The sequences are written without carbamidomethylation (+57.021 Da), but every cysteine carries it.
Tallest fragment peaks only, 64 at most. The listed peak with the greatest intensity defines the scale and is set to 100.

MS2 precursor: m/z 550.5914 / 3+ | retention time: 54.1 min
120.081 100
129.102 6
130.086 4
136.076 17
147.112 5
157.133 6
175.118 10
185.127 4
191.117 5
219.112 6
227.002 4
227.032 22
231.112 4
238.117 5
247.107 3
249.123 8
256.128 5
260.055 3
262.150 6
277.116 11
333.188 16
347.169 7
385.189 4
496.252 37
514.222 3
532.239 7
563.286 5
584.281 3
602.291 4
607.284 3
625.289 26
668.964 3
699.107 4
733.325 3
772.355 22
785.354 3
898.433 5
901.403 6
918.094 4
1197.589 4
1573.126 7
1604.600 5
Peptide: FAQPGTFEFEYASR
ID confidence: 99%
Chemical formula: C77H104N18O23
Theoretical neutral mass: 1648.7522 Da
Precursor mass error: +0.1 ppm
Share of listed intensity explained: 74%
Neutral mass: 1648.752 Da
Marked peaks: 120.081 -> F immonium | 136.076 -> Y immonium | 175.118 -> y1 | 191.117 -> a2 | 219.112 -> b2 | 231.112 -> int TF-H2O | 238.117 -> int PGT-H2O | 249.123 -> int TF | 256.128 -> int PGT | 262.150 -> y2 | 277.116 -> int FE | 333.188 -> y3 | 347.169 -> b3 | 496.252 -> y4 | 532.239 -> int PGTFE | 584.281 -> b6-H2O | 602.291 -> b6 | 607.284 -> y5-H2O | 625.289 -> y5 | 772.355 -> y6 | 901.403 -> y7

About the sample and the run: The material is from Homo sapiens. The protease here was trypsin. MS2 spectra: HCD, acquired on Orbitrap Exploris 480.